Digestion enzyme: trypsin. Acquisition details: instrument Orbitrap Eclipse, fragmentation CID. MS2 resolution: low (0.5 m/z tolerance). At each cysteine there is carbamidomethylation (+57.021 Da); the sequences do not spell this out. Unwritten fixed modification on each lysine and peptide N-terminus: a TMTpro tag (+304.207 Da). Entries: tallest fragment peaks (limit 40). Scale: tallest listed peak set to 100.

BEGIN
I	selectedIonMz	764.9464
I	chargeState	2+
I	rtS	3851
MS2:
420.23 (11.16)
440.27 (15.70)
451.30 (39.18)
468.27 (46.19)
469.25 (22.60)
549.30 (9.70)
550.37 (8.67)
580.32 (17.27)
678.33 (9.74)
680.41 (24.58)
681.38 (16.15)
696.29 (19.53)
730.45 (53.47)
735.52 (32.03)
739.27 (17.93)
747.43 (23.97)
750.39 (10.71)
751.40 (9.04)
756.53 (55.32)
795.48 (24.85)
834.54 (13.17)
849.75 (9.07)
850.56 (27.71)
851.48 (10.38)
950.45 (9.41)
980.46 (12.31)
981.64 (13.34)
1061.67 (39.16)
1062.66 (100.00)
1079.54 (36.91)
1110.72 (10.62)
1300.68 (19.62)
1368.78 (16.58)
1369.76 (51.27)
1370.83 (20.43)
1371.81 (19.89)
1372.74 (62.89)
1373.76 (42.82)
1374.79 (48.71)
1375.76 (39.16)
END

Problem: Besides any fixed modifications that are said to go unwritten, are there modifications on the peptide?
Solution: No modification to report.

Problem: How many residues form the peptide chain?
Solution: Its length is 8 residues.

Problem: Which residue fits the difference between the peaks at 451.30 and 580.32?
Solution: The separation is 129.02, consistent with glutamate (E) at residue mass 129.04.

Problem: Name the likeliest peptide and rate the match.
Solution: YPDVAVEK
Probability: 0.99
Alternative assignments: none close

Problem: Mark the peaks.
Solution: y1 451.30; y2 580.32; y4 750.39; y5 849.75; y7 1061.67; b1 468.27; b3 680.41; b5 850.56; a1 440.27; b5 isotope 851.48

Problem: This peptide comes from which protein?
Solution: Universal stress protein family (KY5_0123c, A0A291Q0F1), residues 233 to 240.

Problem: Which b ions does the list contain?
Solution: b1, b3 and b5.

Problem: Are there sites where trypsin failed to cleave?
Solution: No.

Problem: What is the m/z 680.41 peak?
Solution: At m/z 680.41: b3, corresponding to the first 3 residues (YPD), charge 1+.